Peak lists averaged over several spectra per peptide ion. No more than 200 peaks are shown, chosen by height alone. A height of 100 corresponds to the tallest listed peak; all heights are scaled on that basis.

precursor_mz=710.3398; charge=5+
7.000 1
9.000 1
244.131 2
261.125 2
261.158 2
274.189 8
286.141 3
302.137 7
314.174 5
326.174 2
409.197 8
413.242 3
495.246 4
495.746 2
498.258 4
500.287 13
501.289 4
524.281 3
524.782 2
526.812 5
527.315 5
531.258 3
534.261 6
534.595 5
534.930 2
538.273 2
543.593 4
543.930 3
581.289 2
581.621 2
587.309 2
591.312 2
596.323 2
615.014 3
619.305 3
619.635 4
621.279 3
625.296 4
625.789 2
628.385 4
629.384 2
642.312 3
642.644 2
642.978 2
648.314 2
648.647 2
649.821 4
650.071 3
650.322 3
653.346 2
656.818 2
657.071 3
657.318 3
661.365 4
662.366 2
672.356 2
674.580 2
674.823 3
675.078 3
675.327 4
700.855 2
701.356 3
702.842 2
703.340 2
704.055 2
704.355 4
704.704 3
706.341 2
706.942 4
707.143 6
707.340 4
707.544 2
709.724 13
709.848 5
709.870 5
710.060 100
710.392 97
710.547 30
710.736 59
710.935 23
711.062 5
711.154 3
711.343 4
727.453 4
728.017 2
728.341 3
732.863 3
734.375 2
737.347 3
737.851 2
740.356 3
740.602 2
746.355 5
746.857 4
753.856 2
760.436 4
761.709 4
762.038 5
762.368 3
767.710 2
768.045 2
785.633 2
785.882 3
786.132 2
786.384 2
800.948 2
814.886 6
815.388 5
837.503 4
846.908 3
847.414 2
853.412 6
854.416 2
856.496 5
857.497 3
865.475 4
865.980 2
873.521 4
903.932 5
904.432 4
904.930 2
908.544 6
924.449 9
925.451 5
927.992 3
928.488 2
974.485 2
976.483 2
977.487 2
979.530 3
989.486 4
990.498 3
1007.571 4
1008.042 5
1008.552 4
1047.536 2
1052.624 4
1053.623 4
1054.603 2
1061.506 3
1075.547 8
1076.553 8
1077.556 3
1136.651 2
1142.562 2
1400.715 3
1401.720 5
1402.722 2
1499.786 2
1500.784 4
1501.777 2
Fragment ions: y2-NH3 = 244.131; y2 = 261.158; b5-H2O++ = 302.137; b3 = 409.197; y9++ = 531.258; b14+++ = 543.593; b14+++ isotope = 543.930; b15+++ = 581.289; b15+++ isotope = 581.621; y5 = 591.312; b16+++ = 619.305; b16+++ isotope = 619.635; b5 = 621.279; b17+++ = 648.314; b17+++ isotope = 648.647; y11++ = 674.823; y11++ isotope = 675.327; b12++ = 702.842; b12++ isotope = 703.340; y6 = 706.341; precursor-NH3^5 = 706.942; precursor-NH3^5 isotope = 707.143; precursor-NH3^5 2nd isotope = 707.340; precursor-NH3^5 3rd isotope = 707.544; b13-H2O++ = 737.347; b13-H2O++ isotope = 737.851; b13++ = 746.355; b13++ isotope = 746.857; y13++ = 753.856; b21+++ = 767.710; b21+++ isotope = 768.045; b14++ = 814.886; b14++ isotope = 815.388; y15++ = 846.908; y15++ isotope = 847.414; y7 = 853.412; y7 isotope = 854.416; y16++ = 903.932; y16++ isotope = 904.432; y16++ 2nd isotope = 904.930; y8 = 924.449; y8 isotope = 925.451; y26+++ = 976.483; y9 = 1061.506
Top hit: RHDPDEADRALQSHLNSVSATWHAFDQTTNK
Probability correct: 0.99
Mods: none
Molecular formula: C150H227N49O52
Share of listed intensity explained: 19%

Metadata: The origin of the sample is Escherichia coli. Dissociation method: HCD.